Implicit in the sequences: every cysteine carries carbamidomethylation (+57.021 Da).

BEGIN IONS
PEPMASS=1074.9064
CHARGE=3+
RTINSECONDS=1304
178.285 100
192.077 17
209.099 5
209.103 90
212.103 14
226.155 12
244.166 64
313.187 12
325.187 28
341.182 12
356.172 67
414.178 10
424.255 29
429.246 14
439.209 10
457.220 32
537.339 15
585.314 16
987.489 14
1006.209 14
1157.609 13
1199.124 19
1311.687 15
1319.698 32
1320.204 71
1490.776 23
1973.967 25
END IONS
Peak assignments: 244.166: y2; 429.246: y4; 1973.967: y19; 987.489: y19++; 1157.609: y22++; 1319.698: y25++; 209.103: b2; 356.172: b3; 457.220: b4; 585.314: b5; 226.155: y2-H2O; 341.182: y3-NH3; 439.209: b4-H2O; 212.103: internal-PN; 325.187: internal-PNI; 424.255: internal-PNIV; 537.339: internal-PNIVI; 1320.204: y25++ 13C
Assignment: AHFTKPNIVIKPNANSRPTGDTTGYLANPK (0.90)
Chemical formula: C143H228N42O43
Calculated monoisotopic mass: 3221.6945 Da
Precursor error: +0.9 ppm
Matched intensity: 72%
Backbone bonds with an ion: 8 of 29

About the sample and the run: The biological material was derived from Escherichia coli. The study develops and validates false-discovery-rate estimation for protein-protein interactions identified by crosslinking mass spectrometry in E. coli. In this dataset, complexes affinity-purified from E. coli K12 strains with endogenously SPA-tagged RpoB, NusG or YacL were crosslinked with the photoactivatable crosslinker sulfo-SDA. Crosslinked peptides were separated by size exclusion and acquired per fraction in duplicate injections to map the binding site of YacL on RNA polymerase. Sample details: run type: fraction series; strain: K12; material: affinity pull-down eluate from cell lysate; genotype: SPA-tagged nusG; treatment: anti-FLAG pull-down, bait NusG; extract: sulfo-SDA crosslinked tryptic peptides, peptide size exclusion fraction; fraction: SEC fraction 07. Enzyme: trypsin. MS/MS acquired on Orbitrap Fusion Lumos.